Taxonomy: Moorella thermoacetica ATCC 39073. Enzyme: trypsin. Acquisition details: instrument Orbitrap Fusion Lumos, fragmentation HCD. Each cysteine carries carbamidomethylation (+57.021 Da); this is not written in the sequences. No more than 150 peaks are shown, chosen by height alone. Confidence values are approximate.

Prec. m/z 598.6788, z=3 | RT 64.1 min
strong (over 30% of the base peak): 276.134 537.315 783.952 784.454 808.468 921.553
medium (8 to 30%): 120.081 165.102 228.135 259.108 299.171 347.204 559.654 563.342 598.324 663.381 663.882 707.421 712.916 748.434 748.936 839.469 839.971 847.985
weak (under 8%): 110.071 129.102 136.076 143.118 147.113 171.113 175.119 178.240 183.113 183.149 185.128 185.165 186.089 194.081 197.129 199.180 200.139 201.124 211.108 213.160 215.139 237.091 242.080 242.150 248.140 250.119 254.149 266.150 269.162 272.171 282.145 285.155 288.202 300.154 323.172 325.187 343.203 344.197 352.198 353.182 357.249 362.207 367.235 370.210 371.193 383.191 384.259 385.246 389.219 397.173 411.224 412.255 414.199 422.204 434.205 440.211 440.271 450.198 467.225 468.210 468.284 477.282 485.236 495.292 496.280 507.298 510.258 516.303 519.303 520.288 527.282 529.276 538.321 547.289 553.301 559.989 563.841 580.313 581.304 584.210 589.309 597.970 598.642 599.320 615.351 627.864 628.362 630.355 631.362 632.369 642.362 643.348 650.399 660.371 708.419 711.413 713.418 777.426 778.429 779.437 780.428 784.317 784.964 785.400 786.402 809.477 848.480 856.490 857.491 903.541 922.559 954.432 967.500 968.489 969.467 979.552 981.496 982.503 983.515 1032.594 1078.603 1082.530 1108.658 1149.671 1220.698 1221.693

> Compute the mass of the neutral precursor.
Evaluating 3 × (m/z − 1.00728) gives 1793.015 Da.

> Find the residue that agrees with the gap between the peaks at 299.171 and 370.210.
Observed 71.039, residue mass 71.037, matched to alanine (A).

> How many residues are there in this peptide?
It has 17 residues.

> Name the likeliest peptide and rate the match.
{"VQAAVAELRPLALDTAR": "99%"}

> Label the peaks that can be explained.
165.102 -> y3-H2O++, 175.119 -> y1+, 200.139 -> a2+, 211.108 -> b2-NH3+, 228.135 -> b2+, 242.150 -> int AAV, 282.145 -> b3-NH3+, 299.171 -> b3+, 300.154 -> int VAE, 347.204 -> y3+, 352.198 -> b4-H2O+, 353.182 -> b4-NH3+, 370.210 -> b4+, 371.193 -> int AVAE, 563.342 -> y10++, 563.841 -> y10++ M+1, 627.864 -> y11++, 628.362 -> y11++ M+1, 663.381 -> y12++, 663.882 -> y12++ M+1, 712.916 -> y13++, 713.418 -> y13++ M+1, 748.434 -> y14++, 748.936 -> y14++ M+1, 783.952 -> y15++, 784.454 -> y15++ M+1, 839.469 -> y8-NH3+, 847.985 -> y16++, 848.480 -> y16++ M+1, 856.490 -> y8+, 857.491 -> y8+ M+1, 1108.658 -> y10-NH3+
Likely interfering peptide: FQLTGIPPAPR [z=2] - 272.171 -> y2+, 276.134 -> b2+, 389.219 -> b3+, 537.315 -> y5+, 547.289 -> b5+, 650.399 -> y6+, 660.371 -> b6+, 707.421 -> y7+, 808.468 -> y8+, 921.553 -> y9+